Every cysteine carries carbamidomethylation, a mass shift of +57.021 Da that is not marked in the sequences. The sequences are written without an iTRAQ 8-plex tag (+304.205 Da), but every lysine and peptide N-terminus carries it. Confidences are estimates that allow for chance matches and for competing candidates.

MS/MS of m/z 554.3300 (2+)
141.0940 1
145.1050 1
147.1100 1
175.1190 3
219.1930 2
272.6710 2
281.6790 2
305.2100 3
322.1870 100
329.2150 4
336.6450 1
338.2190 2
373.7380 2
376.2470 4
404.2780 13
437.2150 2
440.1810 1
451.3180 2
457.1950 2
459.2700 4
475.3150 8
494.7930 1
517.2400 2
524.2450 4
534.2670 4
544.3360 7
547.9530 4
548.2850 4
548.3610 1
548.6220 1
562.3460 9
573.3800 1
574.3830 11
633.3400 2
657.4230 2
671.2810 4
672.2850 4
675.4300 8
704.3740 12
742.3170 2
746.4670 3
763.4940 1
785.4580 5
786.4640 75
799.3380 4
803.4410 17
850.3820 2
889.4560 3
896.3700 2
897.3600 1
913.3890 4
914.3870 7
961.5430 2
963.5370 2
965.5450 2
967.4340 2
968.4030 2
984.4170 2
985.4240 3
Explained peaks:
y1 175.1190
tag ion 305.2100
y2 322.1870
b1 404.2780
y3 437.2150
b2 475.3150
y4-NH3 517.2400
y4 534.2670
b3 574.3830
y5 633.3400
y6 704.3740
b5 786.4640
Call: VAVPDFR
Confidence: 0.99
Not ruled out: n/a
PTMs: only the fixed ones
Formula: C44[13C]7H82N13[15N]O13
Monoisotopic mass: 1106.6391 Da
Mass error: +5.7 ppm
Bond coverage: 6 of 6
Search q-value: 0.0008
From protein: Coatomer subunit gamma (PTTT1_LOCUS44944, A0A8J9SFI7)
Protein positions: 159-165
Observed mass: 1106.645 Da
Order not fixed by the main ion series: none

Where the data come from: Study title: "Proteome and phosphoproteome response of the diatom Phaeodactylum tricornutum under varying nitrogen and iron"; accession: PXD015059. In terms of species, the sample is from Phaeodactylum tricornutum. Sample conditions: material: cells. Proteolysis was carried out with trypsin. For these measurements the instrument was LTQ Orbitrap Velos.